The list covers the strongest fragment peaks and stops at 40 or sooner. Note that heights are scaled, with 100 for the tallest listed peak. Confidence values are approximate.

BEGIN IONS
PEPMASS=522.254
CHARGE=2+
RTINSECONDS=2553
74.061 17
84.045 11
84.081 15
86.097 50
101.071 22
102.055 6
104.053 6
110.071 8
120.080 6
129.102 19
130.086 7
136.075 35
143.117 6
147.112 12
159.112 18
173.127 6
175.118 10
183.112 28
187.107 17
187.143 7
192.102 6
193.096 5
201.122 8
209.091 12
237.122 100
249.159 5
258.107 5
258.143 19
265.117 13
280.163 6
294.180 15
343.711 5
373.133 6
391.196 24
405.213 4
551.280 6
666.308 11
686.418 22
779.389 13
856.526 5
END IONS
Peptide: TYLDEQFK [firm]
Modified residues: none
Molecular formula: C48H70N10O16
Calculated monoisotopic mass: 1042.4971 Da
Cleavages seen: 5 of 7
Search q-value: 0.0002
Organism: Nitrospira moscoviensis
Neutral mass: 1042.493 Da
Order taken from the database: T1-Y2, E5-Q6
Fragment assignments: a1 = 74.06, imm(E-H2O) = 84.05, imm(K-NH3) = 84.08, imm(L/I) = 86.10, imm(Q) = 101.07, imm(E) = 102.06, imm(F) = 120.08, y1-H2O = 129.10, y1-NH3 = 130.09, imm(Y) = 136.08, y1 = 147.11, a2 = 237.12, int(EQ) = 258.11, b2 = 265.12, y2 = 294.18, int(DEQ) = 373.13, y3-NH3 = 405.21, y4 = 551.28, y5 = 666.31, y6 = 779.39

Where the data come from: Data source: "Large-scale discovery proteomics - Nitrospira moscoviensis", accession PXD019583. The biological source of the sample is Nitrospira moscoviensis. Sample details: run type: fraction series; strain: M-1; genome: NZ_CP011801.1; material: cells; medium: NOB mineral salts medium with nitrite; setting: membrane bioreactor, steady state; extract: soluble protein fraction, high pH reversed-phase fractionated; fraction: high pH fraction 3. The protease used was trypsin. Acquired on Q Exactive.